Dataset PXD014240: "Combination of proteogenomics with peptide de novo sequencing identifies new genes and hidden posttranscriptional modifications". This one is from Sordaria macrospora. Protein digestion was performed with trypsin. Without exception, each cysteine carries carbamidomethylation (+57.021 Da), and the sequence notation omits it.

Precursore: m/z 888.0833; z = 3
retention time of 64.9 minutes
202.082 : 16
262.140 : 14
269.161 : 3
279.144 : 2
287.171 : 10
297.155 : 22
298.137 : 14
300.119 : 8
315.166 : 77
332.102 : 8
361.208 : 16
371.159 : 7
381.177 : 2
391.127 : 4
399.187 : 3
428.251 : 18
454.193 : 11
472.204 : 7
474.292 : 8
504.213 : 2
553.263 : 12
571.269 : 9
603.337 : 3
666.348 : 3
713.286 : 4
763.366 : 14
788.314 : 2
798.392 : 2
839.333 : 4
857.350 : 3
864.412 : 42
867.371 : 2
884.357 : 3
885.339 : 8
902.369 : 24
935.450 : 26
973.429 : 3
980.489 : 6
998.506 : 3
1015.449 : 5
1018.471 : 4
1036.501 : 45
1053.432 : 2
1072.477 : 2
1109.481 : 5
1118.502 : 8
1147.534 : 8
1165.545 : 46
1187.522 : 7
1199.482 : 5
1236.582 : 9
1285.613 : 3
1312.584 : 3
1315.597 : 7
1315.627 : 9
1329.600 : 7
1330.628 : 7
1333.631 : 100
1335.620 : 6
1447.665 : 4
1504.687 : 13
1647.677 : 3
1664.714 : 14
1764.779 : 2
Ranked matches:
1. NSILPSDATVCGNPAETATCEIVDK (firm)
Theoretical neutral mass: 2661.2262 Da; Precursor error: +0.7 ppm; Bond coverage: 18 of 24; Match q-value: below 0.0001; Source protein: Jacalin-type lectin domain-containing protein (SMACR_08157, A0A8S8ZDX3); Position in protein: 256-280; Protein's organism: Sordaria macrospora; Observed mass: 2661.228 Da
Peak assignments:
- b2, 202.082
- y2, 262.140
- a3, 287.171
- b3-H2O, 297.155
- b3-NH3, 298.137
- int. PSD, 300.119
- b3, 315.166
- int. CGN, 332.102
- y3, 361.208
- int. PSDA, 371.159
- int. TCE, 391.127
- int. PAET, 399.187
- b4, 428.251
- int. PSDAT, 472.204
- y4, 474.292
- int. TCEI, 504.213
- int. PSDATV, 571.269
- y5, 603.337
- y6, 763.366
- b8, 798.392
- y7, 864.412
- y8, 935.450
- b10-H2O, 980.489
- b10, 998.506
- y9-H2O, 1018.471
- y9, 1036.501
- y21-NH3^2, 1109.481
- y10-H2O, 1147.534
- y10, 1165.545
- y11, 1236.582
- b13-NH3, 1312.584
- y12-H2O, 1315.627
- b13, 1329.600
- y12, 1333.631
- y13, 1447.665
- y14, 1504.687
- y15-NH3, 1647.677
- y15, 1664.714